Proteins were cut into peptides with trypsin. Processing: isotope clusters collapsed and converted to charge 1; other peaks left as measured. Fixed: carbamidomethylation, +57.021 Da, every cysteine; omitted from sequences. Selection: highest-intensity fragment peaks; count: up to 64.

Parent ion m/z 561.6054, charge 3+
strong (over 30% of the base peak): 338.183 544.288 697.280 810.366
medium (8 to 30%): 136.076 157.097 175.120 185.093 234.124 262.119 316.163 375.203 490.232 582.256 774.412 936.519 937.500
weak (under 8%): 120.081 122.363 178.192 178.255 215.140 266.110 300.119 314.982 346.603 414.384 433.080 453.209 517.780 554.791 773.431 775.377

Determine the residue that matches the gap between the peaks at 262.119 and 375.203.
Difference 113.084, in line with leucine or isoleucine (L/I) (residue mass 113.084).

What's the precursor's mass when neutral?
1681.794 Da, calculated as (m/z − 1.00728) × 3.

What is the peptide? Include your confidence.
1. NFIDVGAGVIDEDYR	99%

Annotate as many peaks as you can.
120.081 = immonium F | 136.076 = immonium Y | 157.097 = internal VG | 175.120 = y1 | 234.124 = a2 | 262.119 = b2 | 338.183 = y2 | 375.203 = b3 | 453.209 = y3 | 490.232 = b4 | 582.256 = y4 | 697.280 = y5 | 810.366 = y6